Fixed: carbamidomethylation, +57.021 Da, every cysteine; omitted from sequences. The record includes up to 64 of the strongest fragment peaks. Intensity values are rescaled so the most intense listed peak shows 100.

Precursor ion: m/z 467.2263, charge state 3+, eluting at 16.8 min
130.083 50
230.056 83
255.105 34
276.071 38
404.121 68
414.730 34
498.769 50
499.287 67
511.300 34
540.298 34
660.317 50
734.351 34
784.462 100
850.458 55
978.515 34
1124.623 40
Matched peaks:
404.12,b3
498.77,y9(2+)
784.46,y7
1124.62,y10
Possible sequences:
1. CDQPDDRPAVVK: 0.90
Mass error: +0.6 ppm
Matched intensity: 32%
Bond coverage: 3 of 11
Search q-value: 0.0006
Protein: Sodium/myo-inositol cotransporter 2 (Slc5a11, Q8K0E3)
Position in protein: 506-517
Organism: Mus musculus
Observed mass: 1398.657 Da

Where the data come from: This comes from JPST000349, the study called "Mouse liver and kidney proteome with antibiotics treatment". Organism of origin: Mus musculus. Sample conditions: material: kidney. Peptides were produced with trypsin as the protease. Instrument for these spectra: TripleTOF 5600.